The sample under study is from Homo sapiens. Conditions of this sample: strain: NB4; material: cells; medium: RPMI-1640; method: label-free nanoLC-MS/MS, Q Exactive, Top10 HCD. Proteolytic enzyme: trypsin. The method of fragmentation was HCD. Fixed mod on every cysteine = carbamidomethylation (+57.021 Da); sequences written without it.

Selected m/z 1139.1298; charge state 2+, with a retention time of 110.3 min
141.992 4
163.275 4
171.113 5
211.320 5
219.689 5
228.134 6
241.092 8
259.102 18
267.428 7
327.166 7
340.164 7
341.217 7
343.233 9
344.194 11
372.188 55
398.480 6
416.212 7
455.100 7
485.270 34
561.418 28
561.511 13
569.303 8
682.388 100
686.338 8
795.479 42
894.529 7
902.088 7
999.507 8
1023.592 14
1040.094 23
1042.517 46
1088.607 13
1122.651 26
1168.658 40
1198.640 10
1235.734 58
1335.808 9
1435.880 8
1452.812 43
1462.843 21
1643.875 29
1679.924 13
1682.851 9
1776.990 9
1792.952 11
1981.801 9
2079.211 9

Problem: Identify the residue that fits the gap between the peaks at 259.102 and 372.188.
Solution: Gap 113.086: leucine or isoleucine (L/I), residue mass 113.084.

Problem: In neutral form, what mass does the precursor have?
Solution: (m/z − 1.00728) × 2 = 2276.245 Da.

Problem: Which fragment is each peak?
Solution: 228.134 int NI | 241.092 b2-18 | 259.102 b2 | 340.164 int PNQ | 341.217 int NIL | 343.233 y3 | 344.194 a3 | 372.188 b3 | 485.270 b4 | 682.388 y6 | 686.338 b6 | 795.479 y7 | 894.529 y8 | 1023.592 y9 | 1042.517 b9 | 1122.651 y10 | 1235.734 y11 | 1462.843 y13 | 1792.952 y16

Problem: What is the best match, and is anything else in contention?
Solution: (+43.01)-TNILNSEQVIVEVLPNQPVK, 99%

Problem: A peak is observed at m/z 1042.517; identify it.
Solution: The ion observed at m/z 1042.517 is b9. It represents the first 9 residues (TNILNSEQV), charge 1+.

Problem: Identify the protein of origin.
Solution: Structural maintenance of chromosomes flexible hinge domain-containing protein 1 (SMCHD1, A6NHR9), residues 1471 to 1490.

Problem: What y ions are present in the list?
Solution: y3, y6, y7, y8, y9, y10, y11, y13 and y16.